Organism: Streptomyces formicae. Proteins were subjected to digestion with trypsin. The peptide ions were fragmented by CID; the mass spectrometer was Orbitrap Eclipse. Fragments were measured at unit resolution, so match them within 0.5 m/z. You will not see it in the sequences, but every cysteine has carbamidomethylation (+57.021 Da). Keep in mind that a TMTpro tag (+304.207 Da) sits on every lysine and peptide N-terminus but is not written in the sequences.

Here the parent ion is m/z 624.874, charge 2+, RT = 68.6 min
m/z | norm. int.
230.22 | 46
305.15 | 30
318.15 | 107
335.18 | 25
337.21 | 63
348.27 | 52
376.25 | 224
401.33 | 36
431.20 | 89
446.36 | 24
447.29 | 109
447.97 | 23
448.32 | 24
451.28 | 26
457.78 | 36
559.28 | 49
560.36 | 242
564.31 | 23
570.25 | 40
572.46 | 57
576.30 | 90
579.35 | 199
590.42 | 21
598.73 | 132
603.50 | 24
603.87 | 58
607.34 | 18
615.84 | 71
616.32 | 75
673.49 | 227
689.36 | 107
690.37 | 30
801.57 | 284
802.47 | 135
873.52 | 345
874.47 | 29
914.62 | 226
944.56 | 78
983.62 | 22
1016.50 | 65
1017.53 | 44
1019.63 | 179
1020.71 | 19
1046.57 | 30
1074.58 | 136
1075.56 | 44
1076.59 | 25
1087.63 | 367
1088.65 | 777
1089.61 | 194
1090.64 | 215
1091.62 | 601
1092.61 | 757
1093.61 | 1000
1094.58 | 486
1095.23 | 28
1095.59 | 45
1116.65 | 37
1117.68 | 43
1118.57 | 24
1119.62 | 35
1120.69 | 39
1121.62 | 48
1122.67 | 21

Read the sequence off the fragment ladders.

Precursor neutral mass is 1247.733 Da (m/z 624.874, charge state 2+).

y series read C-terminus first; origin at water plus a proton (19.018):
y2 335.18: +316.16 = a mass that would fit C(+57.02) + R
y4 576.30: +241.12 = a mass that would fit L/I + Q
y5 689.36: +113.06 = L/I
y6 802.47: +113.11 = L/I
y7 873.52: +71.05 = A
From: last y ion; to: whole peptide (MH+); difference: 375.22 = A with the terminal +304.21

Stepping through the b ions from the N-terminus, beginning from a proton (1.007):
b1 376.25: +375.24 = A with the terminal +304.21
b2 447.29: +71.04 = A
b3 560.36: +113.07 = L/I
b4 673.49: +113.13 = L/I
b5 801.57: +128.08 = Q
b6 914.62: +113.05 = L/I
b7 1074.58: +159.96 = C(+57.02)
Remaining mass between the last b ion and MH+ - H2O: 156.15 = R

Result: AALLQLCR, 1247.734 Da (calculated). Telling L from I takes more than these masses.

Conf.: high
What each peak is:
* 335.18 = y2
* 576.30 = y4
* 689.36 = y5
* 802.47 = y6
* 873.52 = y7
* 376.25 = b1
* 447.29 = b2
* 560.36 = b3
* 673.49 = b4
* 801.57 = b5
* 914.62 = b6
* 1074.58 = b7
* 318.15 = y2-NH3
* 431.20 = y3-NH3
* 559.28 = y4-NH3
* 348.27 = a1
* 615.84 = p-H2O++
* 690.37 = y5 iso1
* 874.47 = y7 iso1
* 1075.56 = b7 iso1